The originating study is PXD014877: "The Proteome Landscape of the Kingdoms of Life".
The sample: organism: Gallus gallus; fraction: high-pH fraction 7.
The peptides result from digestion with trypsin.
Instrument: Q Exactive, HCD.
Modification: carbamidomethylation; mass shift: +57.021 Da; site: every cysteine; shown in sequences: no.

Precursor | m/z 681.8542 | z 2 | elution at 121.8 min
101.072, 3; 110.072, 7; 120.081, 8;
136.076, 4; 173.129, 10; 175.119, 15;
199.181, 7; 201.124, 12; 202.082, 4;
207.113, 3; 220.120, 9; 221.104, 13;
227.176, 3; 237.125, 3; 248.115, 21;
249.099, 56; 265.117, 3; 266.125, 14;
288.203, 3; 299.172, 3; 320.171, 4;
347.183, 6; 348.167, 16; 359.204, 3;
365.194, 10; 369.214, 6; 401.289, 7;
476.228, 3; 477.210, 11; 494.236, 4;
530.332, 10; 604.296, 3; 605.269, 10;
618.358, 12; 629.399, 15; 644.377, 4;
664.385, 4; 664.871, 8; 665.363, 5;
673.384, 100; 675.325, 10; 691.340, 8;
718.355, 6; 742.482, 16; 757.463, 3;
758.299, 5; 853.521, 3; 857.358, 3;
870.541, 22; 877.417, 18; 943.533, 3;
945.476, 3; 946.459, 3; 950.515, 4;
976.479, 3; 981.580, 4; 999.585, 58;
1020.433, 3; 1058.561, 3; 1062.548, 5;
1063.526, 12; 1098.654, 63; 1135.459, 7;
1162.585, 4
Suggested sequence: SIVSVWSVESNR
P(correct): 0.90
Chemical formula: C59H95N17O20; Error: -0.1 ppm; Protein match: Tetratricopeptide repeat protein 17 (TTC17, A0A8V0ZHB1); Location: 532-543; Species: Gallus gallus
Fragment annotation:
101.072, 3 "unknown"; 110.072, 7 "unknown"; 120.081, 8 "unknown";
136.076, 4 "unknown"; 173.129, 10 "a(2)+"; 175.119, 15 "y(1)+";
199.181, 7 "unknown"; 201.124, 12 "b(2)+"; 202.082, 4 "unknown";
207.113, 3 "unknown"; 220.120, 9 "unknown"; 221.104, 13 "unknown";
227.176, 3 "unknown"; 237.125, 3 "unknown"; 248.115, 21 "unknown";
249.099, 56 "unknown"; 265.117, 3 "unknown"; 266.125, 14 "unknown";
288.203, 3 "unknown"; 299.172, 3 "unknown"; 320.171, 4 "unknown";
347.183, 6 "unknown"; 348.167, 16 "unknown"; 359.204, 3 "unknown";
365.194, 10 "unknown"; 369.214, 6 "b(4)-H2O+"; 401.289, 7 "unknown";
476.228, 3 "unknown"; 477.210, 11 "unknown"; 494.236, 4 "unknown";
530.332, 10 "unknown"; 604.296, 3 "y(5)+"; 605.269, 10 "unknown";
618.358, 12 "unknown"; 629.399, 15 "unknown"; 644.377, 4 "unknown";
664.385, 4 "unknown"; 664.871, 8 "unknown"; 665.363, 5 "unknown";
673.384, 100 "unknown"; 675.325, 10 "unknown"; 691.340, 8 "y(6)+";
718.355, 6 "unknown"; 742.482, 16 "unknown"; 757.463, 3 "unknown";
758.299, 5 "unknown"; 853.521, 3 "unknown"; 857.358, 3 "unknown";
870.541, 22 "unknown"; 877.417, 18 "y(7)+"; 943.533, 3 "unknown";
945.476, 3 "unknown"; 946.459, 3 "unknown"; 950.515, 4 "unknown";
976.479, 3 "y(8)+"; 981.580, 4 "unknown"; 999.585, 58 "unknown";
1020.433, 3 "unknown"; 1058.561, 3 "unknown"; 1062.548, 5 "unknown";
1063.526, 12 "y(9)+"; 1098.654, 63 "unknown"; 1135.459, 7 "unknown";
1162.585, 4 "y(10)+"
Likely interfering peptide: QHVEQLVELIR [z=2] - b(2)+ 266.125, y(2)+ 288.203, b(3)+ 365.194, y(3)+ 401.289, b(4)+ 494.236, y(4)+ 530.332, y(5)+ 629.399, y(6)+ 742.482, y(7)+ 870.541, y(8)+ 999.585, y(9)+ 1098.654